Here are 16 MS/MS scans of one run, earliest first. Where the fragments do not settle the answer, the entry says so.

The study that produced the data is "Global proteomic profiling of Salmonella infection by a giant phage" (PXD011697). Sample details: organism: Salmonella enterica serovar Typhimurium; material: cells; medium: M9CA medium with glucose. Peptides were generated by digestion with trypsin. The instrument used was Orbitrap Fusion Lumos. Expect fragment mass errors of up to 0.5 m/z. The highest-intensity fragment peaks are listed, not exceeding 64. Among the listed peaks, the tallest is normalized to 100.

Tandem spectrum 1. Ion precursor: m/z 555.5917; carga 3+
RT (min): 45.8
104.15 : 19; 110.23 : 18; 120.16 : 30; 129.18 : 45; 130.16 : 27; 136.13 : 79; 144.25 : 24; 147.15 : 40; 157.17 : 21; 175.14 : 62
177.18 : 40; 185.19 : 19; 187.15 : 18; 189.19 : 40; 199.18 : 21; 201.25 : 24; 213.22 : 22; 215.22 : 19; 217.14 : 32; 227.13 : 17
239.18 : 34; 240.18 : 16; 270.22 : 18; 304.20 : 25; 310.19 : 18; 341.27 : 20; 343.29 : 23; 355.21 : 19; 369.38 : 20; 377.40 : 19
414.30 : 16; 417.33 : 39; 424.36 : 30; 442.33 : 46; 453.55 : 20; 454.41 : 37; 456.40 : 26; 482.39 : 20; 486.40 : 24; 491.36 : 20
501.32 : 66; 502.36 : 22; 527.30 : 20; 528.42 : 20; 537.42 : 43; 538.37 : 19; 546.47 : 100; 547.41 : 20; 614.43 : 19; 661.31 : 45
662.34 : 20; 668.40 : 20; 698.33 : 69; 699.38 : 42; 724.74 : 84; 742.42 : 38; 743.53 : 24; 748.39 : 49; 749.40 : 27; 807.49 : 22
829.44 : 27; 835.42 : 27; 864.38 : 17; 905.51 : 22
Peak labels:
mz,ion
175.14,y1 +R
304.20,y2 +E
417.33,y3 +I
546.47,y4 +E
661.31,y5 +D
748.39,y6 +S
835.42,y7 +S
724.74,y12 2+
217.14,b2 +DT
486.40,b4 +LR
698.33,b6 +PD
829.44,b7 +M
157.17,y1-H2O
199.18,b2-H2O
189.19,a2
104.15,imm. M
547.41,y4 M+1
662.34,y5 M+1
749.40,y6 M+1
Candidates:
  DTLRPDMSSDEIER with an M+1 precursor, 99%

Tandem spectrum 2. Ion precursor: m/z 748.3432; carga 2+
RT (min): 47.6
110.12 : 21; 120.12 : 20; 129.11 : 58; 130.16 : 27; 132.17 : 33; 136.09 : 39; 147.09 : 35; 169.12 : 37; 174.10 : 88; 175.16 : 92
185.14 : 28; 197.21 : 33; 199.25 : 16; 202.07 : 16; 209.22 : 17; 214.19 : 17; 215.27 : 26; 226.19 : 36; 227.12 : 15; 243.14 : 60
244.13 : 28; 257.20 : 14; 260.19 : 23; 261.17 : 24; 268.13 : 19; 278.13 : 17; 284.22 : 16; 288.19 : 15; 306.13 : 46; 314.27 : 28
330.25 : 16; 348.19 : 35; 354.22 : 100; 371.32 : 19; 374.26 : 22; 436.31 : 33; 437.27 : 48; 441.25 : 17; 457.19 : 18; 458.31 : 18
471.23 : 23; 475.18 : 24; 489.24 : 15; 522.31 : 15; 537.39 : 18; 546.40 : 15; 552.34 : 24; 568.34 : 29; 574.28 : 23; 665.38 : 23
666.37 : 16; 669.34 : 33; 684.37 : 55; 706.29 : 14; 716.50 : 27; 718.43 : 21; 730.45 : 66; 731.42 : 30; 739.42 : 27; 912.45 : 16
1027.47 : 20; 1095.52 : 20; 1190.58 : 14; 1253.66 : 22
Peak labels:
mz,ion
147.09,y1 +K
260.19,y2 +I
374.26,y3 +N
537.39,y4 +Y
665.38,y5 +Q
1095.52,y8 +DWQ[+0.9840]
1253.66,y10 +AS
243.14,b2 +NQ
314.27,b3 +A
129.11,y1-H2O
226.19,b2-NH3
684.37,b6-H2O
215.27,a2
739.42,prec-H2O 2+
136.09,imm. Y
Candidates:
  NQASDWQ[+0.9840]QYNIK, 50%
  NQASDWQQ[+0.9840]YNIK, 45%
Positional isomers that this scan does not fully resolve.

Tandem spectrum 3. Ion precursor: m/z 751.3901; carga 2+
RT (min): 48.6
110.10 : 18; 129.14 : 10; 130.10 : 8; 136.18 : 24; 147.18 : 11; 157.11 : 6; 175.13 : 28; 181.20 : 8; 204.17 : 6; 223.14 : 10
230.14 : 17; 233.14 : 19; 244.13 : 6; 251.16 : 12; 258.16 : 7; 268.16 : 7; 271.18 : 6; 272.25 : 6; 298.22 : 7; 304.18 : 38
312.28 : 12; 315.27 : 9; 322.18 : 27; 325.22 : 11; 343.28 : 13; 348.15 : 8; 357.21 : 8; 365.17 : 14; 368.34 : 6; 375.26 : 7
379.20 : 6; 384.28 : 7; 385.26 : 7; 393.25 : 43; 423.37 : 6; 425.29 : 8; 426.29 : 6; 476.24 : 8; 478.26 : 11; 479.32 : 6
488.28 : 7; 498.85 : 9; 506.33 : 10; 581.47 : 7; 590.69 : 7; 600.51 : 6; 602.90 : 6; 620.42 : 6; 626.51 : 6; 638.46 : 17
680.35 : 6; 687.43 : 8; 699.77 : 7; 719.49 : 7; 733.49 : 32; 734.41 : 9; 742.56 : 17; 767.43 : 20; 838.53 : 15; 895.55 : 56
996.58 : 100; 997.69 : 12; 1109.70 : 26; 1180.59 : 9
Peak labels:
mz,ion
175.13,y1 +R
312.28,y2 +H
425.29,y3 +I
581.47,y4 +K[+27.9949]
638.46,y5 +G
767.43,y6 +E
838.53,y7 +A
895.55,y8 +G
996.58,y9 +T
498.85,y9 2+
1109.70,y10 +I
1180.59,y11 +A
626.51,y12 2+ +A
251.16,b2 +YS
322.18,b3 +A
393.25,b4 +A
506.33,b5 +I
157.11,y1-H2O
620.42,y5-H2O
233.14,b2-H2O
304.18,b3-H2O
375.26,b4-H2O
488.28,b5-H2O
223.14,a2
365.17,a4
478.26,a5
742.56,prec-H2O 2+
110.10,imm. H
997.69,y9 M+1
Candidates:
  YSAAITGAEGK[+27.9949]IHR, 90%

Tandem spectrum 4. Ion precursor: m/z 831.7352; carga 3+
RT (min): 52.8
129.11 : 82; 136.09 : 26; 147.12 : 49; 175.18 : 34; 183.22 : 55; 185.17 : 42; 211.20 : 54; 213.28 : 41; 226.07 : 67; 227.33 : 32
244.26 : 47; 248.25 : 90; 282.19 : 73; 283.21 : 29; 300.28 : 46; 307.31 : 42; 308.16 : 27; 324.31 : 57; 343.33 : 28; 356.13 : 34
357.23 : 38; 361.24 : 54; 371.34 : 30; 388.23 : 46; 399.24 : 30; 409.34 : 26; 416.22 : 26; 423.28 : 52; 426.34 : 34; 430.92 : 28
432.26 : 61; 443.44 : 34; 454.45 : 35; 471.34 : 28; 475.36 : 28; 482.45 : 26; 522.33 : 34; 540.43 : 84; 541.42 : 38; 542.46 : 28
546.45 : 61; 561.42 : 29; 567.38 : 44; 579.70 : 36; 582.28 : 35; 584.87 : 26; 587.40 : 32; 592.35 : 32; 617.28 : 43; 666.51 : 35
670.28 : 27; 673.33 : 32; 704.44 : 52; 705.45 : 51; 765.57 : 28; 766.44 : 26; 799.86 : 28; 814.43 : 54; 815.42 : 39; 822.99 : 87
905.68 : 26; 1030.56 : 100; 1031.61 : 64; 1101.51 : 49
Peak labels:
mz,ion
147.12,y1 +K
248.25,y2 +T
361.24,y3 +L
432.26,y4 +A
546.45,y5 +N
617.28,y6 +A
704.44,y7 +S
561.42,y10 2+ +C[+57.0215]QE
244.26,b2 +DK
567.38,b5 +PII
666.51,b6 +V
765.57,b7 +V
129.11,y1-H2O
343.33,y3-H2O
Candidates:
  DKPIIVVDGSGM[+31.9898]QC[+57.0215]QESANALTK, 85%

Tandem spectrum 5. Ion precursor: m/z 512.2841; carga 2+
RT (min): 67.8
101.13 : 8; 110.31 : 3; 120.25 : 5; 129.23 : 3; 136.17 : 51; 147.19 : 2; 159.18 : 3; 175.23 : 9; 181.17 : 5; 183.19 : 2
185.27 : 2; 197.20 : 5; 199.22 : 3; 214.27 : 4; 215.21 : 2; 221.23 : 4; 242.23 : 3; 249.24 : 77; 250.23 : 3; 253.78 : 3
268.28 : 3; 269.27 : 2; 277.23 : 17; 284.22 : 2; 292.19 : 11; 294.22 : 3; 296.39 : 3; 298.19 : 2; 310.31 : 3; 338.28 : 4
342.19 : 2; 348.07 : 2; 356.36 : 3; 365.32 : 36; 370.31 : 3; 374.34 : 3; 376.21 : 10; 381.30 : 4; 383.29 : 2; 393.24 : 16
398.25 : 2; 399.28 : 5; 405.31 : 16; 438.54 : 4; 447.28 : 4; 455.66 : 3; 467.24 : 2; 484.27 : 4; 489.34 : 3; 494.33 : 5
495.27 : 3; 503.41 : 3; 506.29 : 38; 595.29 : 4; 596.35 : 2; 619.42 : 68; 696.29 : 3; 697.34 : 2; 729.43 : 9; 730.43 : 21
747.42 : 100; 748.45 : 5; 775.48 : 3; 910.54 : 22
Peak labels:
mz,ion
175.23,y1 +R
393.24,y2 +W[+31.9898]
506.29,y3 +I
619.42,y4 +L
747.42,y5 +Q
910.54,y6 +Y
277.23,b2 +LY
405.31,b3 +Q
376.21,y2-NH3
489.34,y3-NH3
729.43,y5-H2O
730.43,y5-NH3
249.24,a2
136.17,imm. Y
748.45,y5 M+1
Candidates:
  LYQLIW[+31.9898]R, 90%

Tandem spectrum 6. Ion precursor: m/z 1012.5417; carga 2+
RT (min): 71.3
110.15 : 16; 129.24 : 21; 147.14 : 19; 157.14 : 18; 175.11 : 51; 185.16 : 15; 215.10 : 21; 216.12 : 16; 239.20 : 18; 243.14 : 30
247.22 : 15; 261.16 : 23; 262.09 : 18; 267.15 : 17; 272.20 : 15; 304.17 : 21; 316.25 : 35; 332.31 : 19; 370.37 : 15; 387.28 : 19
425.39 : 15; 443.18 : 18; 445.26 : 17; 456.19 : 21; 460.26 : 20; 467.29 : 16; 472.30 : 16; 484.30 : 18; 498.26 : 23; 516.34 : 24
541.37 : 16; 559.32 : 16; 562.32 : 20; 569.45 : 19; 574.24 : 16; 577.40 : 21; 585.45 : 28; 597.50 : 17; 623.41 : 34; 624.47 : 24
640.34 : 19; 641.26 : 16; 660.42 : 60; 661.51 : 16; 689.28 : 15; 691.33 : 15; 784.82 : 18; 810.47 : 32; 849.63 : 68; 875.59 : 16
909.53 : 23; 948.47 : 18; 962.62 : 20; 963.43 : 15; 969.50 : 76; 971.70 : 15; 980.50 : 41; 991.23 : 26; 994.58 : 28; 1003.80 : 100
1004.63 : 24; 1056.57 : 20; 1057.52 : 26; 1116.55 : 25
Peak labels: none made
Candidates: unknown

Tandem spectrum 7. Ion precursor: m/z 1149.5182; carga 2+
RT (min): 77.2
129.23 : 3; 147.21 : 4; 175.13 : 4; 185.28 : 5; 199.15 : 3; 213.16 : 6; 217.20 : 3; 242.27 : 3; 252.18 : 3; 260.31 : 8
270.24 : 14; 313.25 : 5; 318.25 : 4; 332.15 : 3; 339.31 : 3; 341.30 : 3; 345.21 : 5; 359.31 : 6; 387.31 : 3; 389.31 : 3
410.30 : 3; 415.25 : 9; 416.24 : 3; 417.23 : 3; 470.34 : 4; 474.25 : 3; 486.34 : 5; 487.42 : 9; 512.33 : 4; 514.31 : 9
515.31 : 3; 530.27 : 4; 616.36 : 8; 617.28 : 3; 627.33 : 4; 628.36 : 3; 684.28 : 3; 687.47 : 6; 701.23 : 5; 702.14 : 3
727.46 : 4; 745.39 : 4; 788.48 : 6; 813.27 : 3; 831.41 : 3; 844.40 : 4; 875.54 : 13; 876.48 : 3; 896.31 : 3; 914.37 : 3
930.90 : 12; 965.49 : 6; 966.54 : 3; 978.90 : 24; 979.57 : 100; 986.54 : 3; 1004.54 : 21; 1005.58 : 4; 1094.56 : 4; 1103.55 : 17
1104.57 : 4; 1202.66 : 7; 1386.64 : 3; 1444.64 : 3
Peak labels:
mz,ion
147.21,y1 +K
260.31,y2 +L
359.31,y3 +V
487.42,y4 +Q
616.36,y5 +E
687.47,y6 +A
788.48,y7 +T
875.54,y8 +S
1004.54,y9 +E
1103.55,y10 +V
1202.66,y11 +V
217.20,b2 +ES
318.25,b3 +T
129.23,y1-H2O
242.27,y2-H2O
341.30,y3-H2O
470.34,y4-NH3
986.54,y9-H2O
199.15,b2-H2O
415.25,b4-H2O
530.27,b5-H2O
701.23,b7-H2O
831.41,b8-NH3
416.24,b4-H2O M+1
617.28,y5 M+1
876.48,y8 M+1
1005.58,y9 M+1
1104.57,y10 M+1
Candidates:
  ESTDDNGETM[+15.9949]VVESTAEQVLK, 99%

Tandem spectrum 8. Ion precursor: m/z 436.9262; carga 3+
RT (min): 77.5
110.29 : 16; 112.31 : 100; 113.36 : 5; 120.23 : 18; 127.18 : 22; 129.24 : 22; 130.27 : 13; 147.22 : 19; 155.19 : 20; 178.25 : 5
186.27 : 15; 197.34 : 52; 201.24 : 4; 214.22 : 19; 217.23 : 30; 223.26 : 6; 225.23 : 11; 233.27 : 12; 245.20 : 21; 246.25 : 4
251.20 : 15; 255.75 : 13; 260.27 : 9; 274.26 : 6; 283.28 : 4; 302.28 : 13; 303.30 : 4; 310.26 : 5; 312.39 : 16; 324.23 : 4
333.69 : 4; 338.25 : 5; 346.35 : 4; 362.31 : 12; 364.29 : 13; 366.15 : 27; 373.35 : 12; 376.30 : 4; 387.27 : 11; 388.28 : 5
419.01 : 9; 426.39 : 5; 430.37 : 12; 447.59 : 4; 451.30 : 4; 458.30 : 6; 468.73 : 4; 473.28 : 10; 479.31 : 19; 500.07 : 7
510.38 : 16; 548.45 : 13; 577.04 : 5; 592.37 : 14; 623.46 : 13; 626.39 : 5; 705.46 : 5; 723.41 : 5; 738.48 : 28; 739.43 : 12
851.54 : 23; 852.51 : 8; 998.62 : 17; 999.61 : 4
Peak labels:
mz,ion
147.22,y1 +K
260.27,y2 +L
373.35,y3 +L
510.38,y4 +H
255.75,y4 2+
623.46,y5 +L
312.39,y5 2+
738.48,y6 +D
851.54,y7 +I
426.39,y7 2+
998.62,y8 +F
500.07,y8 2+
548.45,y9 2+ +P
366.15,y9 3+
577.04,y10 2+ +G
214.22,b2 +K[+27.9949]G
458.30,b4 +PF
468.73,b8 2+
283.28,a3
120.23,imm. F
739.43,y6 M+1
852.51,y7 M+1
999.61,y8 M+1
Candidates:
  K[+27.9949]GPFIDLHLLK, 90%

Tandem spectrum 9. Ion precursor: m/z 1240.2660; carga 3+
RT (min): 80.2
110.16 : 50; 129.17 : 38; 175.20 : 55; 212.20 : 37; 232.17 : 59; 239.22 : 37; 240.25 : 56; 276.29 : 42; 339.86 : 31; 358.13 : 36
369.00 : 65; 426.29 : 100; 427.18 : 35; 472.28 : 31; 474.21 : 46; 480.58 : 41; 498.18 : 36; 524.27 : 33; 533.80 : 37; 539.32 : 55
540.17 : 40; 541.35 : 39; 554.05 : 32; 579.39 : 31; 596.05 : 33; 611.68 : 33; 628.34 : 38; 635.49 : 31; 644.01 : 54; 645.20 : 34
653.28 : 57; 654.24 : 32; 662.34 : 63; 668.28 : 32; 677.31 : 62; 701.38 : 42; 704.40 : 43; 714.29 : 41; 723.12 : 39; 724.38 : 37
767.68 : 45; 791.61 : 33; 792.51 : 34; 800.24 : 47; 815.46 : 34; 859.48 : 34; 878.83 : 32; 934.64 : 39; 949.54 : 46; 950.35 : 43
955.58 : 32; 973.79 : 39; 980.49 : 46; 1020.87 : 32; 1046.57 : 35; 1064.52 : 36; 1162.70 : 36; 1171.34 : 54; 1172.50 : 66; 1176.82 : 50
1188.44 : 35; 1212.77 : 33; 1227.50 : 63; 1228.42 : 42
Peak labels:
mz,ion
175.20,y1 +R
232.17,y2 +G
426.29,y4 +GH
539.32,y5 +I
949.54,y8 +LC[+57.0215]H
1064.52,y9 +D
1227.50,y10 +Y
129.17,b2 2+ +QK
662.34,b5 +EEF
980.49,b17 2+
239.22,b2-H2O
110.16,imm. H
427.18,y4 M+1
1228.42,y10 M+1
Candidates:
  QKEEFKPIHAGEVGM[+15.9949]YVC[+57.0215]GITVYDLC[+57.0215]HIGHGR with an M+2 precursor, 90%

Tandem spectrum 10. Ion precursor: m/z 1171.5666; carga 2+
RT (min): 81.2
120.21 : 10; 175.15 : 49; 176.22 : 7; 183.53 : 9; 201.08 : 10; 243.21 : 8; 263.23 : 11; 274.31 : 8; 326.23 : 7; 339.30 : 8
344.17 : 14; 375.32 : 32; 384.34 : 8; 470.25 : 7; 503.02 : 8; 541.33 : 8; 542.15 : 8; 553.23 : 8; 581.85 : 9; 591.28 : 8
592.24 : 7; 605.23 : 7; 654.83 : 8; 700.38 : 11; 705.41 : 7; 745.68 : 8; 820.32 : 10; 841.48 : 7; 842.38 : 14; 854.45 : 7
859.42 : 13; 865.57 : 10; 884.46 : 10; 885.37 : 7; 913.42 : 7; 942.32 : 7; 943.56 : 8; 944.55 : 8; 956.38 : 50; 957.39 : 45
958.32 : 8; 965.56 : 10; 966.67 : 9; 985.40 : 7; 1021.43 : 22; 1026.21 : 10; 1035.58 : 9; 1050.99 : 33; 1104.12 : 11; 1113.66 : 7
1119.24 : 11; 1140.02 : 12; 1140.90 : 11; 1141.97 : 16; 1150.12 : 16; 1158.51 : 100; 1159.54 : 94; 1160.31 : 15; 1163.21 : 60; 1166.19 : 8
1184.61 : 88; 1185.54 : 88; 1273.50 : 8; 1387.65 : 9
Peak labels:
mz,ion
175.15,y1 +R
274.31,y2 +V
375.32,y3 +T
591.28,y5 +SE
1021.43,y9
1158.51,y10 +H
1273.50,y11 +D
943.56,y16 2+
1050.99,y18 2+ +TL
243.21,b2 +IE
344.17,b3 +T
705.41,b6 +LFT
956.38,b8 +ND[+21.9819]
1184.61,b10 +LD
326.23,b3-H2O
120.21,imm. F
Candidates:
  IETLFTNDLDHGPYISETVR with a sodium ion in place of a proton (+21.982 Da) (unlocalised), 90%

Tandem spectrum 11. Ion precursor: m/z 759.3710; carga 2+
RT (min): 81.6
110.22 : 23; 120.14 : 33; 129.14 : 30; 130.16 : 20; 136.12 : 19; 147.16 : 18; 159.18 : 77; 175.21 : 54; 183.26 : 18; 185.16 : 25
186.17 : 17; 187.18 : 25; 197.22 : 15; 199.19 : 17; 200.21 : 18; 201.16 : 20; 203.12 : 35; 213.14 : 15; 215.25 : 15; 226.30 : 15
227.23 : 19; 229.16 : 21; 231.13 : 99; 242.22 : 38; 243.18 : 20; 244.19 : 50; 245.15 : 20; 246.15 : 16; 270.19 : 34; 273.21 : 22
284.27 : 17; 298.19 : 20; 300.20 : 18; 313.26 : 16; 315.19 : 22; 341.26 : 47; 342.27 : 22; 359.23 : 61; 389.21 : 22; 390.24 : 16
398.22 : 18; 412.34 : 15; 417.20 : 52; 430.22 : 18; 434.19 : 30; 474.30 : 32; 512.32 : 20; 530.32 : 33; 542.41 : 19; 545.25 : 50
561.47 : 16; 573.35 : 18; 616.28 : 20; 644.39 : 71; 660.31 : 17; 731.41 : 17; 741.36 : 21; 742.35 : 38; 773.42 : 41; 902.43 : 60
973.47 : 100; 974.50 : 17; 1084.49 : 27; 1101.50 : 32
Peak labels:
mz,ion
175.21,y1 +R
246.15,y2 +A
359.23,y3 +I
474.30,y4 +D
573.35,y5 +V
644.39,y6 +A
773.42,y7 +E
902.43,y8 +E
973.47,y9 +A
1101.50,y10 +Q
231.13,b2 +[+26.0157]-FG
417.20,b3 +W
545.25,b4 +Q
616.28,b5 +A
229.16,y2-NH3
341.26,y3-H2O
1084.49,y10-NH3
213.14,b2-H2O
203.12,a2
389.21,a3
120.14,imm. F
159.18,imm. W
974.50,y9 M+1
Candidates:
  [+26.0157]-FGWQAEEAVDIAR, 90%

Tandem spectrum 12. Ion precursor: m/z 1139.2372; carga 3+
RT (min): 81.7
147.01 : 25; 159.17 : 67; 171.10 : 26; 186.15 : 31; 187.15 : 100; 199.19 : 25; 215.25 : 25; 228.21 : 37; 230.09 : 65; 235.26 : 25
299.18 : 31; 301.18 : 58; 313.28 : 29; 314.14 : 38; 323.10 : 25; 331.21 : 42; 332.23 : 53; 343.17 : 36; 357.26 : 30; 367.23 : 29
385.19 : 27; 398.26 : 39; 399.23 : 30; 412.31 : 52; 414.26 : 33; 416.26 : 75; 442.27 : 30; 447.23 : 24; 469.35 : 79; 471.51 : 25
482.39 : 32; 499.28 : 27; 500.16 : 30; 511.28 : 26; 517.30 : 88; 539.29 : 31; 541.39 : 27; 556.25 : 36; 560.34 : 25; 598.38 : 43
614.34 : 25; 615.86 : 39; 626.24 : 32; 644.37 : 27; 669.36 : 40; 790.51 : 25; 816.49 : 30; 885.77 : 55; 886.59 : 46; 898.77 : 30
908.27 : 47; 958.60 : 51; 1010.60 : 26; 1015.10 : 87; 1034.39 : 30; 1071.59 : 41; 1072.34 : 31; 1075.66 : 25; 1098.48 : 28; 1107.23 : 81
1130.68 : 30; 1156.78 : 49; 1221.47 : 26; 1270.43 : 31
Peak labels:
mz,ion
332.23,y2 +K[+57.0215]K
469.35,y3 +H
235.26,y3 2+
598.38,y4 +E
669.36,y5 +A
816.49,y6 +F
1010.60,y8 +GH
908.27,y15 2+
958.60,y16 2+ +T
1071.59,y18 2+ +LL
1107.23,y19 2+ +A
1156.78,y20 2+ +V
1270.43,y22 2+ +VQ
885.77,y23 3+ +D
187.15,b2 +DA
301.18,b3 +N
416.26,b4 +D
517.30,b5 +T
499.28,b5-H2O
556.25,b6-H2O
644.37,b7-NH3
159.17,a2
Candidates:
  DANDTGSTDVQVALLTAQINHLQGHFAEHK[+57.0215]K, 80%

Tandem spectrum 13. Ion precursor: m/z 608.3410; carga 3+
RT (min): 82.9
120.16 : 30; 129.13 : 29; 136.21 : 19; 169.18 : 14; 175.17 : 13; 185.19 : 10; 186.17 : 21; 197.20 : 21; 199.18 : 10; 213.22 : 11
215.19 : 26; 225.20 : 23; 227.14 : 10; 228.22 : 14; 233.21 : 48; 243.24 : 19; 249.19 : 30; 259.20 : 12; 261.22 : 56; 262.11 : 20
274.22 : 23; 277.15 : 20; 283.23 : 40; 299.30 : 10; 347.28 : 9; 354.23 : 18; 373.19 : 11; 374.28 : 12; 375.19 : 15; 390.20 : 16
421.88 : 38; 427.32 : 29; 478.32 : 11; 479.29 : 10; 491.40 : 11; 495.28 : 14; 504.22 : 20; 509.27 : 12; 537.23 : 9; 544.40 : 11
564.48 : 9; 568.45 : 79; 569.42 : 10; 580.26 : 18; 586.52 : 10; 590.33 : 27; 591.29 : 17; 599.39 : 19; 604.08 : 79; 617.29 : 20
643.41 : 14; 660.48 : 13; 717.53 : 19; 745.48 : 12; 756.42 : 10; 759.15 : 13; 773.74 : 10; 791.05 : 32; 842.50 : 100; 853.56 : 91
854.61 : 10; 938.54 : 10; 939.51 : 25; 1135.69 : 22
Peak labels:
mz,ion
175.17,y1 +R
643.41,y5
756.42,y6 +L
853.56,y7 +P
427.32,y7 2+
491.40,y8 2+ +K
1135.69,y10 +PG
568.45,y10 2+
604.08,y11 2+ +A
660.48,y12 2+ +I
717.53,y13 2+ +N
791.05,y14 2+ +M[+15.9949]
243.24,b2 +[+42.0106]-AE
390.20,b3 +M[+15.9949]
504.22,b4 +N
617.29,b5 +I
842.50,b8 +APG
421.88,b8 2+
215.19,a2
854.61,y7 M+1
Candidates:
  [+42.0106]-AEM[+15.9949]NIAPGKPLELLLR, 85%

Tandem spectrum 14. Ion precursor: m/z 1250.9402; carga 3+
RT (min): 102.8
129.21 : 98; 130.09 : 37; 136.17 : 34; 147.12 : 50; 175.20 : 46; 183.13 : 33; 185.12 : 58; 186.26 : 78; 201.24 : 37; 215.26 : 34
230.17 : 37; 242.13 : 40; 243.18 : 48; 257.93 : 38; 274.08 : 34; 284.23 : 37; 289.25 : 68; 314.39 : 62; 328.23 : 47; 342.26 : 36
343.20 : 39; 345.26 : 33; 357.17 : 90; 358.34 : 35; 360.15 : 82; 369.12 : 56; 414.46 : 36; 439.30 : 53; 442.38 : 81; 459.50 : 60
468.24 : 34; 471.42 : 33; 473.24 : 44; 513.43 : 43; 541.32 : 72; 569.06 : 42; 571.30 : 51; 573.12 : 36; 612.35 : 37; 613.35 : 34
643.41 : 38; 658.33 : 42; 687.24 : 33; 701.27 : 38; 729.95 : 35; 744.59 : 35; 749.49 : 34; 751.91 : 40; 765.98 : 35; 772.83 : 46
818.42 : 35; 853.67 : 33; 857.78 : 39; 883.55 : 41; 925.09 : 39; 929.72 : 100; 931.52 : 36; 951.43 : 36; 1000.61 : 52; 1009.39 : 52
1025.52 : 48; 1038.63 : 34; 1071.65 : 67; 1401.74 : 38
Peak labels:
mz,ion
147.12,y1 +K
289.25,y3 +AA
360.15,y4 +A
658.33,y7 +QAV
1000.61,y10 +EVN
1071.65,y11 +A
1401.74,y15
342.26,b4
571.30,b6 +ND
1025.52,b20 2+
186.26,a2
136.17,imm. Y
Candidates:
  NVAGNDYFQTTNPATGDVLAEVASGGEAEVNQAVAAAK with an M+1 precursor, 85%

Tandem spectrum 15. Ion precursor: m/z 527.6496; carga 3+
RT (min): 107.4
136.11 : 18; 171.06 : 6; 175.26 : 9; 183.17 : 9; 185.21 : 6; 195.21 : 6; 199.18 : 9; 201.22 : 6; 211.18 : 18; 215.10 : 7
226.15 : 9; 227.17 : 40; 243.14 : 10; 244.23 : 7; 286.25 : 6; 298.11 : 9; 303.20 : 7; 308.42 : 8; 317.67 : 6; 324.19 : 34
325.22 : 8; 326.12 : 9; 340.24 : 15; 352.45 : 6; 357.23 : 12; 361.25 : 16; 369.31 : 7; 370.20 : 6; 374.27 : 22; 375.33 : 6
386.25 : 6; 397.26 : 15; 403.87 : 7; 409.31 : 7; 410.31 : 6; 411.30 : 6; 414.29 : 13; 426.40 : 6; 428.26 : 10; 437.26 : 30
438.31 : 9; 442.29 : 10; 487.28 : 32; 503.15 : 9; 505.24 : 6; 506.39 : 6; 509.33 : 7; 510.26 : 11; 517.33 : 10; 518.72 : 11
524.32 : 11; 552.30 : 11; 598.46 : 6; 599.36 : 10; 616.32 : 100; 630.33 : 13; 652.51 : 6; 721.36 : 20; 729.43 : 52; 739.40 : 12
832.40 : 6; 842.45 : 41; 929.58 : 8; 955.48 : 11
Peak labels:
mz,ion
303.20,y2 +QR
374.27,y3 +A
487.28,y4 +L
616.32,y5 +E
729.43,y6 +L
842.45,y7 +L
929.58,y8 +S
211.18,b2 +[+26.0157]-IA
324.19,b3 +L
437.26,b4 +L
524.32,b5 +S
652.51,b6 +Q
739.40,b7 +S
599.36,y5-NH3
506.39,b5-H2O
361.25,b7-H2O 2+
183.17,a2
409.31,a4
721.36,y13 2+ or b7-H2O
375.33,y3 M+1
438.31,b4 M+1
Candidates:
  [+26.0157]-IALLSQSLLELAQR, 75%

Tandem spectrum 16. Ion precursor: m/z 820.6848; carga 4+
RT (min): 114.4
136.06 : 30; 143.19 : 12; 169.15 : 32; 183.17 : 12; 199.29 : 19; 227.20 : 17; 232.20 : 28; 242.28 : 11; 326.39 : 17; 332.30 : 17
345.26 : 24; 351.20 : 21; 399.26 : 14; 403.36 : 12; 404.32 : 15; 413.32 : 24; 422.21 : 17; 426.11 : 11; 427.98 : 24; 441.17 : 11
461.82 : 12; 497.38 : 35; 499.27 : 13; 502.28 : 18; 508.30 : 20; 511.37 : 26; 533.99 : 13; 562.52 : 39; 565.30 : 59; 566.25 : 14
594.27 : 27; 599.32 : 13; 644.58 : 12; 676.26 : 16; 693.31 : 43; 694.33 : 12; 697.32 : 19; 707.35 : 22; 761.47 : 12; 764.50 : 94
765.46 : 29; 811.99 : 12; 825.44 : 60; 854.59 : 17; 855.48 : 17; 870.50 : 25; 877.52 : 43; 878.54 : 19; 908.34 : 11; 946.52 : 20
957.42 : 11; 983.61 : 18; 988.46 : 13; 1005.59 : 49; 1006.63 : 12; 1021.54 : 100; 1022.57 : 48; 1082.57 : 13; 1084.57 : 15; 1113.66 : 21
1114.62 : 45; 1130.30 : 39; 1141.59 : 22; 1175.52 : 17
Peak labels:
mz,ion
232.20,y2 +GR
345.26,y3 +L
508.30,y4 +Y
565.30,y5 +G
693.31,y6 +Q
764.50,y7 +A
877.52,y8 +L
1005.59,y9 +Q
1130.30,y22 2+
227.20,b2 +IL
413.32,b4 +DA
697.32,b6 +HM[+15.9949]
825.44,b7 +Q
461.82,b8 2+ +P
1021.54,b9 +V
511.37,b9 2+
199.29,a2
136.06,imm. Y
566.25,y5 M+1
694.33,y6 M+1
765.46,y7 M+1
878.54,y8 M+1
1006.63,y9 M+1
1022.57,b9 M+1
Candidates:
  ILDAHM[+15.9949]QPVPPGVAGDLYLTGIQLAQGYLGR, 95%